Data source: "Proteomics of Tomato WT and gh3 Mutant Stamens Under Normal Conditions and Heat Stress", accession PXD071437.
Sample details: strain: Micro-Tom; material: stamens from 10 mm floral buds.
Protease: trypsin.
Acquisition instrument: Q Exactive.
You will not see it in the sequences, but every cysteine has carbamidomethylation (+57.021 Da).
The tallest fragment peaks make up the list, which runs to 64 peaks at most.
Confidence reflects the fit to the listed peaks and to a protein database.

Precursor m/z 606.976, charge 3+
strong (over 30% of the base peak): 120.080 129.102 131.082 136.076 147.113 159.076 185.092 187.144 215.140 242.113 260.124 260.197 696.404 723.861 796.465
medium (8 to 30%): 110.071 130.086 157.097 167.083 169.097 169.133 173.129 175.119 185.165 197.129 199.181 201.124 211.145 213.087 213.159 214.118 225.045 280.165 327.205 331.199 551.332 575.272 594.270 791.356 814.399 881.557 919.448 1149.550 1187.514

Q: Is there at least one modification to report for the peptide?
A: No, nothing to report.

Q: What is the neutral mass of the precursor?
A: A neutral mass of 1817.906 Da follows from (m/z − 1.00728) × 3.

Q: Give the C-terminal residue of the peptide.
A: Lysine, written K.

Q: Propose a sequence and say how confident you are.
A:
1) SATLPSITEKDWDDIK: 99%

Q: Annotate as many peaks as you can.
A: a2 = 131.08 | y1-H2O = 129.10 | y1 = 147.11 | y2 = 260.20 | y12^2 = 723.86 | b2 = 159.08 | b3-H2O = 242.11 | b3 = 260.12 | y1-NH3 = 130.09 | y7 = 919.45 | y9 = 1149.55 | y6 = 791.36 | y9^2 = 575.27

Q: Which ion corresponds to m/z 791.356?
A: The signal at m/z 791.356 corresponds to y6, namely the last 6 residues (DWDDIK), charge 1+.